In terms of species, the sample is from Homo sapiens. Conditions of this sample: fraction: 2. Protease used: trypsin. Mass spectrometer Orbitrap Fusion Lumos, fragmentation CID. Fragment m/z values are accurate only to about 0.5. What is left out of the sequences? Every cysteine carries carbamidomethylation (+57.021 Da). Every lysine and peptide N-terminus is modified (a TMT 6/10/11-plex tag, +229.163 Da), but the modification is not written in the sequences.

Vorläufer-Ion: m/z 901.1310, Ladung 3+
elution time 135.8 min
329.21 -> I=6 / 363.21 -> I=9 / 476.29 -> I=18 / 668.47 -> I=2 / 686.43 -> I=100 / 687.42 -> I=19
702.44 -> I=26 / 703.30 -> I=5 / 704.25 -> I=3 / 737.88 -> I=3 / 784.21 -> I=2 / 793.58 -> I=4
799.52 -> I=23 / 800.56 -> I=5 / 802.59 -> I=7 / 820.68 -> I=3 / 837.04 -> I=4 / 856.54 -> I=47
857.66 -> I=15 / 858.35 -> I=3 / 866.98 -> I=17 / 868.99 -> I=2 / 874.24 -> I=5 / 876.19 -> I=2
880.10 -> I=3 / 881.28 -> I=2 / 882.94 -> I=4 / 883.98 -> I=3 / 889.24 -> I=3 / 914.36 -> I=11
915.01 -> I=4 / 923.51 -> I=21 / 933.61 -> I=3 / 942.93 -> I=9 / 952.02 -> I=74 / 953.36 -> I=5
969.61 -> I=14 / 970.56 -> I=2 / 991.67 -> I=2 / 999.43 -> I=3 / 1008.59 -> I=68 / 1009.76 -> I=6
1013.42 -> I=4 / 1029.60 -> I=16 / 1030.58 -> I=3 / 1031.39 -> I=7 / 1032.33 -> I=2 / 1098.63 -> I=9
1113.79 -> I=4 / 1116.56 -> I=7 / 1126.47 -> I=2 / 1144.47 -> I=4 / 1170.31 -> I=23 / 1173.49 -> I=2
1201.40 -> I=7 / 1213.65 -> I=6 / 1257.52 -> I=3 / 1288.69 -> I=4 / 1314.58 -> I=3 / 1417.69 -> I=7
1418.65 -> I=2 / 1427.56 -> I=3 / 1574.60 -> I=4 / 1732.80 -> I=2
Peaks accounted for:
  363.21 y3+
  686.43 y6+
  799.52 y7+
  856.54 y8+
  969.61 y9+
  1098.63 y10+
  837.04 y16++
  329.21 b1+
  702.44 b4+
  1029.60 b7+
  1116.56 b8+
  1173.49 b9+
  1288.69 b10+
  1417.69 b11+
  737.88 b12++
  802.59 b13++
  1732.80 b14+
  866.98 b14++
  923.51 b15++
  1008.59 b17++
  1170.31 b20++
  1213.65 b21++
  914.36 b15-H2O++
  476.29 y4+ or b2+
  942.93 b16-H2O++ or y18-H2O++
  952.02 y18++ or b16++
  687.42 y6+ isotope
  703.30 b4+ isotope
  800.56 y7+ isotope
  857.66 y8+ isotope
  970.56 y9+ isotope
  1030.58 b7+ isotope
  1418.65 b11+ isotope
Putative peptide: VFPEPTESGDEGEELGLPLLSTR - 0.99
Modified residues: only the fixed ones
Chemical formula: C116[13C]4H190N27[15N]O42
Backbone bonds with an ion: 15 of 22
Stretches of unproven order: F2-E4, P5-E7, P18-L20, T22-R23